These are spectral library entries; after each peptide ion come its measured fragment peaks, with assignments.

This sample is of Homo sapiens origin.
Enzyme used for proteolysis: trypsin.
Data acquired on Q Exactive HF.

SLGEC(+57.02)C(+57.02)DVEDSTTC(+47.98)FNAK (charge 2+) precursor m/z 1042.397
1) Peak: 147.113 / 19 "y1"
2) Peak: 168.066 / 6
3) Peak: 173.128 / 11 "a2"
4) Peak: 178.053 / 16
5) Peak: 186.075 / 3
6) Peak: 201.122 / 5 "b2"
7) Peak: 204.086 / 14
8) Peak: 210.025 / 3
9) Peak: 218.150 / 26 "y2"
10) Peak: 258.144 / 3 "b3"
11) Peak: 274.093 / 3
12) Peak: 315.168 / 16 "y3-NH3"
13) Peak: 332.193 / 100 "y3"
14) Peak: 347.101 / 5 "internal GEC(+57.02)"
15) Peak: 366.136 / 5
16) Peak: 436.097 / 5 "internal C(+57.02)C(+57.02)D"
17) Peak: 479.262 / 31 "y4"
18) Peak: 535.158 / 4
19) Peak: 547.221 / 4 "b5"
20) Peak: 630.256 / 17 "y5"
21) Peak: 703.217 / 3
22) Peak: 731.297 / 4 "y6"
23) Peak: 804.252 / 3 "b7-H2O"
24) Peak: 822.265 / 4 "b7"
25) Peak: 849.468 / 4
26) Peak: 919.393 / 3 "y8"
27) Peak: 921.342 / 5 "b8"
28) Peak: 988.927 / 4
29) Peak: 1050.367 / 4 "b9"
30) Peak: 1063.488 / 4
31) Peak: 1114.611 / 30
32) Peak: 1115.645 / 16
33) Peak: 1165.417 / 4 "b10"
34) Peak: 1335.536 / 3
35) Peak: 1353.496 / 4 "b12"
36) Peak: 1400.493 / 3
37) Peak: 1423.973 / 3
38) Peak: 1436.533 / 4 "b13-H2O"
Confidence in the match: 90%